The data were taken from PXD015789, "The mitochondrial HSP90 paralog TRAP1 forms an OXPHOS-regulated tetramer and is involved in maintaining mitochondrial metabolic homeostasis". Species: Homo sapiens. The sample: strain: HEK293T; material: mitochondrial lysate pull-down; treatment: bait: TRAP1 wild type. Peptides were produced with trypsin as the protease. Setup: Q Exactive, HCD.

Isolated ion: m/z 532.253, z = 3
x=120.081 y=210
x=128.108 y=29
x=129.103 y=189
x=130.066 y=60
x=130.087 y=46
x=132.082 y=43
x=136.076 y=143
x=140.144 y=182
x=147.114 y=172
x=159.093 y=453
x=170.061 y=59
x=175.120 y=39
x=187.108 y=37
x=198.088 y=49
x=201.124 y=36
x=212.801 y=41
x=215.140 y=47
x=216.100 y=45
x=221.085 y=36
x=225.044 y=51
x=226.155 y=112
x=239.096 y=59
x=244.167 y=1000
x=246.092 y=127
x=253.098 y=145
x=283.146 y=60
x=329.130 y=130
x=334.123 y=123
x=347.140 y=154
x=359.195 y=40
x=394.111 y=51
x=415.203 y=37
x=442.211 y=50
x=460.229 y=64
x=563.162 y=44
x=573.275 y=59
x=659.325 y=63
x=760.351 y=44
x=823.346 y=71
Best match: MNTLQAIWM(ox)MDPK, probability 55%; MNTLQAIWMM(ox)DPK, probability 40%
The fragments leave the site open.
Species: Homo sapiens
Annotated peaks (top candidate):
129.103: y(1)-H2O
130.087: y(1)-NH3
147.114: y(1)
159.093: immonium W
198.088: int NT-H2O
215.140: int TL
216.100: int NT
226.155: y(2)-H2O
244.167: y(2)
246.092: b(2)
329.130: b(3)-H2O
334.123: int WM(ox)
347.140: b(3)
359.195: y(3)
394.111: int M(ox)MD
442.211: b(4)-H2O
460.229: b(4)
573.275: y(5)-CH4SO
659.325: b(6)
823.346: y(6)